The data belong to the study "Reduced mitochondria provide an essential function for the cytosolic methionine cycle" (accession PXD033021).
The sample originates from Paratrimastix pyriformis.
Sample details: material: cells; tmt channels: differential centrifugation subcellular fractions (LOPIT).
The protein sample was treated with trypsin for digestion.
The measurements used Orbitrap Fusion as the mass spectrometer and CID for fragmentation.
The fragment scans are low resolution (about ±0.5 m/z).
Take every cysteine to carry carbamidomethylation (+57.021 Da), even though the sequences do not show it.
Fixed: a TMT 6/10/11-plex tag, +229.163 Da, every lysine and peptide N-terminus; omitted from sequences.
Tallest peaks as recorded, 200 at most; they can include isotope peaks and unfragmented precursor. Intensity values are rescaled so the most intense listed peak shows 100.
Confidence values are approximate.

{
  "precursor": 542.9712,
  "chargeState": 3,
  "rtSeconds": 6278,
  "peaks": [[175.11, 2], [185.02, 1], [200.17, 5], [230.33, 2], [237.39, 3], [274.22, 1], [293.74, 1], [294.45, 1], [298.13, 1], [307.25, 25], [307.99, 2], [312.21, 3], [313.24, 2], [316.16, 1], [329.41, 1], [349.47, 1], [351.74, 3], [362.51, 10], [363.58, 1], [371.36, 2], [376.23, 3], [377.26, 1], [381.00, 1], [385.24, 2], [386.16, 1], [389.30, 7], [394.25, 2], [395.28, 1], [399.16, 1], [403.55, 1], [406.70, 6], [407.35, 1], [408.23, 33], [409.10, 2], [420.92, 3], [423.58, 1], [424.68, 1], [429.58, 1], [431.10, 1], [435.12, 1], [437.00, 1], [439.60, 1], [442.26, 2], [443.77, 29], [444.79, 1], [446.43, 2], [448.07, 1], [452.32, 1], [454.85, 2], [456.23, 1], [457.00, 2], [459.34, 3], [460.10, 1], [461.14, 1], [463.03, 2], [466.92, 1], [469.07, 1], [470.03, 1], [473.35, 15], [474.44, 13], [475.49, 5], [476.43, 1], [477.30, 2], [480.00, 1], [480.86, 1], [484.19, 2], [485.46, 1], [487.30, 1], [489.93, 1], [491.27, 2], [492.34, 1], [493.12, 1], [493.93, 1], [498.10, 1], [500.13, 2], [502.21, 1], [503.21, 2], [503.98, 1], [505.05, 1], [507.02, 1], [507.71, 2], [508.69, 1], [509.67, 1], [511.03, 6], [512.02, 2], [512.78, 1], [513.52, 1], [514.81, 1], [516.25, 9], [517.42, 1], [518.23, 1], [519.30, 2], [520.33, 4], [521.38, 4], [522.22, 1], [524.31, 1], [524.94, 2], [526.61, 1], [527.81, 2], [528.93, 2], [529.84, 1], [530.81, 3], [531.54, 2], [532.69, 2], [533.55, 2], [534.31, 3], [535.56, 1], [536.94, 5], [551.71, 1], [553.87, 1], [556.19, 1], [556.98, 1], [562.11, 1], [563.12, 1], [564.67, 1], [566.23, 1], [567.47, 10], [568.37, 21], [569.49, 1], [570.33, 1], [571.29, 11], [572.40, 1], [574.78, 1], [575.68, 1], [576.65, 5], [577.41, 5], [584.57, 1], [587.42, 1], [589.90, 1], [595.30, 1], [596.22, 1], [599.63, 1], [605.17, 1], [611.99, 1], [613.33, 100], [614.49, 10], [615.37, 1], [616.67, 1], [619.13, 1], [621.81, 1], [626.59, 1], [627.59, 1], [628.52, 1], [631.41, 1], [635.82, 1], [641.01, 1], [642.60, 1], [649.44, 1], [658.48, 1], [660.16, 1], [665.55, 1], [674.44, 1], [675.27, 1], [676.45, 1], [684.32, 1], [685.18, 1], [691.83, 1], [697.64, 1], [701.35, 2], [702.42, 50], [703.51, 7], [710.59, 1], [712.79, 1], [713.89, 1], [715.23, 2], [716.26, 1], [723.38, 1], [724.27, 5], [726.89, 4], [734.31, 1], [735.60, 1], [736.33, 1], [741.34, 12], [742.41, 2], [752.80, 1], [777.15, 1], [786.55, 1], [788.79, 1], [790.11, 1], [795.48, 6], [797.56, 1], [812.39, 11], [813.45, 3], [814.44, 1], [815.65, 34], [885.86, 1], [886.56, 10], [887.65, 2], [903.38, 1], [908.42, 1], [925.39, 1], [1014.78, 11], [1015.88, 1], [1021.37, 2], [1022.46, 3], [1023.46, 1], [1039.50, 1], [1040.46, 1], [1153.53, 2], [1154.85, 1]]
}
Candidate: VLEMIAQPGFHR
Estimated confidence: almost certain, 99%
PTMs: only the fixed ones | Elemental formula: C71[13C]4H120N19[15N]O18S | Explained intensity: 56% | Source protein: Nickel-dependent lactate racemase (PAPYR_8454, A0ABQ8UAL0) | Residues whose order the peaks leave open: V1-E3
Interpreted peaks:
y5^2+ 307.25
y2 312.21
y6^2+ 371.36
y7^2+ 406.70
b5^2+ 408.23
b6^2+ 443.77
y3 459.34
y4 516.25
y4 iso1 517.42
y9^2+ 528.93
b3 571.29
b3 iso1 572.40
y5 613.33
y5 iso1 614.49
b4 702.42
b4 iso1 703.51
b11^2+ 726.89
y6 741.34
y6 iso1 742.41
y7 812.39
y7 iso1 813.45
b5 815.65
b6 886.56
b6 iso1 887.65
b7 1014.78
b7 iso1 1015.88